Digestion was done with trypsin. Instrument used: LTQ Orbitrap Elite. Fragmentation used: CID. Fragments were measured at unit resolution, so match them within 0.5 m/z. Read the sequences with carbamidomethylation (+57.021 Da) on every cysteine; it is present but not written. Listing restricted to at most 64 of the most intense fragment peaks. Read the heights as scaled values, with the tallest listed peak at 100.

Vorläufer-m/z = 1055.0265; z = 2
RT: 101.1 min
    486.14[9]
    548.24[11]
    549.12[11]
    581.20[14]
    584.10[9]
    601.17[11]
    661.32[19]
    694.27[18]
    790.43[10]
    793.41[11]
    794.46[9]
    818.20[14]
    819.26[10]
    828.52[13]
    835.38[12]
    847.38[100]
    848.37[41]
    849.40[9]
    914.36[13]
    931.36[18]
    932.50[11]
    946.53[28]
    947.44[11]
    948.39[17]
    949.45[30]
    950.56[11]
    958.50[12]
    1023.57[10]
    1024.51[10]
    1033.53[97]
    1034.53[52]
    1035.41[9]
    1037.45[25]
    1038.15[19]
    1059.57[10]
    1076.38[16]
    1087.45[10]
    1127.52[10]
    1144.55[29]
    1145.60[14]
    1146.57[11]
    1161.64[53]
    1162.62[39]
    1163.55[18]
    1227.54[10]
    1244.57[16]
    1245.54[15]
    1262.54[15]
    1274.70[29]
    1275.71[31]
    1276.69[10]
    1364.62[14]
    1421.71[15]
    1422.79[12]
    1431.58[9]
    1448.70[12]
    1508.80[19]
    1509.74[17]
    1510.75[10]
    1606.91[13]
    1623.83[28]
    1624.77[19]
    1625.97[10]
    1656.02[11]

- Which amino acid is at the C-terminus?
  Residue: lysine (K).

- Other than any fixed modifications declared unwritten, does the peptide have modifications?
  No reportable modification.

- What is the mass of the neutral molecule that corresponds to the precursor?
  2108.038 Da, calculated as (m/z − 1.00728) × 2.

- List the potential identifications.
  - NSGNIDSFLQSVGELSNTVK (prob. 99%)

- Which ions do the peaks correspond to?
  486.14 (b5+) | 548.24 (y5+) | 601.17 (b6+) | 661.32 (y6+) | 790.43 (y7+) | 835.38 (b8+) | 847.38 (y8+) | 848.37 (y8+ iso1) | 931.36 (b9-NH3+) | 932.50 (b9-NH3+ iso1) | 946.53 (y9+) | 947.44 (y9+ iso1) | 948.39 (b9+) | 1033.53 (y10+) | 1034.53 (y10+ iso1) | 1076.38 (b10+) | 1144.55 (y11-NH3+) | 1145.60 (y11-NH3+ iso1) | 1161.64 (y11+) | 1162.62 (y11+ iso1) | 1244.57 (b12-H2O+) | 1262.54 (b12+) | 1274.70 (y12+) | 1421.71 (y13+) | 1422.79 (y13+ iso1) | 1431.58 (b14-NH3+) | 1448.70 (b14+) | 1508.80 (y14+) | 1509.74 (y14+ iso1) | 1623.83 (y15+) | 1624.77 (y15+ iso1)